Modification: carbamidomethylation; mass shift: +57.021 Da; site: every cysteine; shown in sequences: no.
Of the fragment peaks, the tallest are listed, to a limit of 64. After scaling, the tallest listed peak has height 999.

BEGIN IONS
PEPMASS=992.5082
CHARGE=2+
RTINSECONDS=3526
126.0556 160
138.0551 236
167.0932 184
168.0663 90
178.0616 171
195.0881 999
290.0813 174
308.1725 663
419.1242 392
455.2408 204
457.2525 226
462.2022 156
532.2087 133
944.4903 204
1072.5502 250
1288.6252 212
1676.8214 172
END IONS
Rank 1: GHLFLQTDQPIYNPGQR
Probability correct: 90%
Modified residues: none | Formula: C89H134N26O26 | Calculated mass: 1982.9963 Da | Precursor error: +2.8 ppm | Intensity explained: 67% | Bond coverage: 7 of 16 | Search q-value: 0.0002 | From protein: C4a anaphylatoxin (LOC100059239, A0A9L0R7H5)
What each peak is: b2+ (195.09); b3+ (308.17); y9+ (1072.55); y4+ (457.25); y11+ (1288.63); y8+ (944.49); b4+ (455.24); a2+ (167.09); y14+ (1676.82)

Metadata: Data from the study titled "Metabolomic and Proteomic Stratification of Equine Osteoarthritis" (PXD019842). The sample derives from Equus caballus. Conditions of this sample: material: synovial fluid; extract: ProteoMiner depleted. Peptides were generated by digestion with trypsin. MS instrument: Q Exactive.